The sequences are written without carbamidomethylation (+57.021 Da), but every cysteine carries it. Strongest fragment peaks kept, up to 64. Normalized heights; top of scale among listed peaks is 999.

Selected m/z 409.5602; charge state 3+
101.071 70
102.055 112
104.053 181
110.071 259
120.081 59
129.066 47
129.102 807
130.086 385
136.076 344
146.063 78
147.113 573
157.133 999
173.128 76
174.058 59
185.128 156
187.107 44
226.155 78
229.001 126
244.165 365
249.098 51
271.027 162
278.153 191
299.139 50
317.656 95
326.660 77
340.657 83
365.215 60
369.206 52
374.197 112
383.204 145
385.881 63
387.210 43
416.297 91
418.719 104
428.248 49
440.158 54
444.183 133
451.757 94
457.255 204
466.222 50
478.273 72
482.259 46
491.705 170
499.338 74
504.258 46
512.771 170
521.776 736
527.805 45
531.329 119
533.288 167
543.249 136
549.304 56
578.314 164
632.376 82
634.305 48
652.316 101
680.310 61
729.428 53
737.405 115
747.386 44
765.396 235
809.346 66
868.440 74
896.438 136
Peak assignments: {"y1": 147.11, "y2": 278.15, "y4": 478.27, "y5": 549.30, "y8^2": 457.26, "y9^2": 521.78, "y10^2": 578.31, "y10^3": 385.88, "b2": 185.13, "b8^2": 418.72, "y1-H2O": 129.10, "y1-NH3": 130.09, "y9-H2O^2": 512.77, "a2": 157.13, "imm(E)": 102.06, "imm(M)": 104.05, "imm(H)": 110.07}
Candidates, best first:
1. AIEARHASLMK | firm, 99%
Elemental formula: C52H91N17O15S
Mass error: -1.1 ppm
Bond coverage: 8 of 10
Protein: Spectrin alpha chain, non-erythrocytic 1 (SPTAN1, Q13813)
Neutral mass: 1225.659 Da
Order not shown by the fragments: A4-H6

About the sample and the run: Sample origin: Homo sapiens. Conditions of this sample: material: brain; extract: sarkosyl-insoluble fraction; method: label-free LC-MS/MS, Q Exactive Plus. Digestion: trypsin. Fragmentation: HCD.